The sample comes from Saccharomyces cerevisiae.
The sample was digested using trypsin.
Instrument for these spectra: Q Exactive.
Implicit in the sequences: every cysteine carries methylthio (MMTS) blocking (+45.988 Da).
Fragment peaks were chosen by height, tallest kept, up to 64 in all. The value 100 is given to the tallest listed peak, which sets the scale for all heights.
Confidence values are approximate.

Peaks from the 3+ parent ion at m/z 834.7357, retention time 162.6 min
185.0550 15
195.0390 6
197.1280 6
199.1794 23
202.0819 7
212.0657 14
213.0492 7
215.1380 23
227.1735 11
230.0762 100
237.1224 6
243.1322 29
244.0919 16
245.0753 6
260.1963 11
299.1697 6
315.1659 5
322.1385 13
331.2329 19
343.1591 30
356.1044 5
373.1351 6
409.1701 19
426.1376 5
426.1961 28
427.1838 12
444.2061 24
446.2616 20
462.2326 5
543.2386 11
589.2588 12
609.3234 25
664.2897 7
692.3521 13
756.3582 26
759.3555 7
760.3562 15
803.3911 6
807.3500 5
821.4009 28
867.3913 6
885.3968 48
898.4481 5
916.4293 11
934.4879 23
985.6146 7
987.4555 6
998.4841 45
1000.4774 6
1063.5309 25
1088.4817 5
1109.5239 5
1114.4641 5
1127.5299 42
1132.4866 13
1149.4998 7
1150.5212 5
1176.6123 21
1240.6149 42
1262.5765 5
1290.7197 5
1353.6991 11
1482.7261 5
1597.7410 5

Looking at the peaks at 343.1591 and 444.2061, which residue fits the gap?
The gap is 101.0470, which matches threonine (T), residue mass 101.0477.

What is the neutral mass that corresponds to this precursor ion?
Taking the proton mass 1.00728 off the m/z and then multiplying by 3 gives 2501.185 Da.

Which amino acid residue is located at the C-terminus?
The residue is lysine (K).

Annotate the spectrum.
y2 (260.1963), y3 (331.2329), y4 (446.2616), y5 (609.3234), y6 (756.3582), y7 (885.3968), y8 (998.4841), y9 (1127.5299), y10 (1240.6149), y11 (1353.6991), y12 (1482.7261), y13 (1597.7410), b2 (230.0762), b3 (343.1591), b4 (444.2061), b6 (664.2897), b10 (1149.4998), b11 (1262.5765), y7-CH4SO (821.4009), y7-H2O (867.3913), y8-CH4SO (934.4879), y9-CH4SO (1063.5309), y9-H2O (1109.5239), y10-CH4SO (1176.6123), b2-H2O (212.0657), b2-NH3 (213.0492), b4-H2O (426.1961), b4-NH3 (427.1838), b5-H2O (589.2588), b7-H2O (759.3555), b7-NH3 (760.3562), b10-NH3 (1132.4866), a2 (202.0819), a3 (315.1659), internal LT-H2O (197.1280), internal IL-CO (199.1794), internal LT (215.1380), internal IL (227.1735), internal EI (243.1322), internal QD (244.0919), internal DE (245.0753), internal GLQ (299.1697), internal TYG (322.1385), internal QDE (373.1351), internal YGLQ (462.2326)

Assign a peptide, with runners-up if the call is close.
DNLTYGLQDEILEIEM[Oxidation]YDALK
Assignment confidence: confident, 99%

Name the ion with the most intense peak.
The ion b2 gives the peak at m/z 230.0762; it corresponds to the first 2 residues (DN), charge 1+.

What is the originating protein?
Alpha-factor-transporting ATPase (STE6, P12866), residues 1146 to 1166.

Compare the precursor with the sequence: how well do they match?
Theoretical m/z 834.7367; mass error -1.2 ppm.